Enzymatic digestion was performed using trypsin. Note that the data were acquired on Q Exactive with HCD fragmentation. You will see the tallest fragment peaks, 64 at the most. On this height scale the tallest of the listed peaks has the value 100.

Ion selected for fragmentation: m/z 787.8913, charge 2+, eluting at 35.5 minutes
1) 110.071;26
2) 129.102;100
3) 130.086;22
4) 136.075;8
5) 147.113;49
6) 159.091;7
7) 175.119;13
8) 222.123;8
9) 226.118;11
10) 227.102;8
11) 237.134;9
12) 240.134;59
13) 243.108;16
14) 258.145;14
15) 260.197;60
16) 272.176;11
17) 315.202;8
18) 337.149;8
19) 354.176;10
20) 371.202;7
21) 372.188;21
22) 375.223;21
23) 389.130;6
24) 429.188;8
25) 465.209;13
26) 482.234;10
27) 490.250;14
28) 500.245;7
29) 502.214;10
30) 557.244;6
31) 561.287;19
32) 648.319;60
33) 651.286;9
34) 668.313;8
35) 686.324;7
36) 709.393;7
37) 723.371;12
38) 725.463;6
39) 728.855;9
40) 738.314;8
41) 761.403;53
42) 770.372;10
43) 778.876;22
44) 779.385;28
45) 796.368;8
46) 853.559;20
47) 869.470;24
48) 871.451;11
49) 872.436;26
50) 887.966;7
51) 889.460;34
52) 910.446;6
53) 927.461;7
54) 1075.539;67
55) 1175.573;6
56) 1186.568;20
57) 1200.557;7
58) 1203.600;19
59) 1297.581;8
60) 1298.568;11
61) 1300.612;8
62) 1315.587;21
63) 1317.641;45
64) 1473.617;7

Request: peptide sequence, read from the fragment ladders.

The precursor ion at m/z 787.8913 carries charge 2+, so its neutral mass is 1573.768 Da.

The y ions, taken from the C-terminus, build up from water plus a proton (19.018):
y1 147.113: +128.095 = K
y2 260.197: +113.084 = L/I
y3 375.223: +115.026 = D
y4 490.250: +115.027 = D
y5 561.287: +71.037 = A
y6 648.319: +87.032 = S
y7 761.403: +113.084 = L/I
y8 889.460: +128.057 = Q
y9 1075.539: +186.079 = W
y10 1203.600: +128.061 = Q
y11 1317.641: +114.041 = N
Between the last y ion and the whole peptide (MH+): 257.13 = a gap consistent with A + W, or E + K, or R + T

The b ladder begins at 1.007 (a proton) and is read from the N-terminus:
b2 258.145: +257.138 = a gap consistent with E + K, or R + T
b3 372.188: +114.043 = N
b4 500.245: +128.057 = Q
b5 686.324: +186.079 = W
b7 927.461: +241.137 = a gap consistent with L/I + Q
b? 1200.557: +273.096 = a gap consistent with C(+57.02) + L/I, or S + W
b? 1315.587: +115.030 = D
What is left from the last b ion to MH+ less water: 241.18 = a gap consistent with K + L/I

Sequence with mass gaps: (257.138 Da)NQWQLSADDLK. L is written for L/I.

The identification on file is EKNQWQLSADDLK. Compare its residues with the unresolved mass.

257.138 = EK (calculated 257.138)
Whole peptide: calculated 1573.774 Da, measured 1573.768.

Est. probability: 0.99
Peaks accounted for: {"129.10": "y1-H2O", "130.09": "y1-NH3", "147.11": "y1", "159.09": "imm. W", "240.13": "b2-H2O", "243.11": "internal NQ", "258.15": "b2", "260.20": "y2", "354.18": "b3-H2O", "371.20": "internal KNQ", "372.19": "b3", "375.22": "y3", "389.13": "internal SADD", "429.19": "internal NQW", "482.23": "b4-H2O", "490.25": "y4", "500.25": "b4", "557.24": "internal NQWQ", "561.29": "y5", "648.32": "y6", "668.31": "b5-H2O", "686.32": "b5", "723.37": "y12²⁺", "761.40": "y7", "779.39": "precursor-NH3²⁺", "796.37": "b6-H2O", "871.45": "y8-H2O", "872.44": "y8-NH3", "889.46": "y8", "910.45": "b7-NH3", "927.46": "b7", "1075.54": "y9", "1186.57": "y10-NH3", "1200.56": "b10", "1203.60": "y10", "1297.58": "b11-H2O", "1298.57": "b11-NH3", "1300.61": "y11-NH3", "1315.59": "b11", "1317.64": "y11"}